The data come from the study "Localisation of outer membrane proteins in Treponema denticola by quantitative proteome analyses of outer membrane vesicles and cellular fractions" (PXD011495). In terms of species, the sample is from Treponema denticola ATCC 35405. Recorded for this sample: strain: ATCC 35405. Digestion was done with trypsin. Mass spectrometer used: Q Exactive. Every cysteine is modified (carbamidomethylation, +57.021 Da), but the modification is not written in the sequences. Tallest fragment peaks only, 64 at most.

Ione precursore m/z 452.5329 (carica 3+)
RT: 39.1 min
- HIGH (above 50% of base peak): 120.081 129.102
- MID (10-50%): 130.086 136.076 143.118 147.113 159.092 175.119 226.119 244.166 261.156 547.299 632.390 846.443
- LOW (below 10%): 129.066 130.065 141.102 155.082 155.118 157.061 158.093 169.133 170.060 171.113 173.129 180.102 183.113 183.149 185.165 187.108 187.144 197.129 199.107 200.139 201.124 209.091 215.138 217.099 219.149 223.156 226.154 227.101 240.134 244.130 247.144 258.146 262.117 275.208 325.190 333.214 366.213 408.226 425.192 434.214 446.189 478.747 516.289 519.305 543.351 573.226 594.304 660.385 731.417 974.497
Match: KDDSNSDWFNK - 99%
Molecular formula: C58H82N16O22 | Theoretical neutral mass: 1354.5790 Da | Matched intensity: 44% | Cleavages seen: 6 of 10 | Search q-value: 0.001 | From protein: Uncharacterized protein (TDE_2779, Q73IZ8) | Protein positions: 223-233 | Taxon: Treponema denticola | Precursor neutral mass: 1354.577 Da
Assigned peaks:
147.113 y1+ +K
261.156 y2+ +N
408.226 y3+ +F
594.304 y4+ +W
244.130 b2+ +KD
446.189 b4+ +DS
129.102 y1-H2O+
130.086 y1-NH3+
226.119 b2-H2O+
227.101 b2-NH3+
120.081 imm. F
159.092 imm. W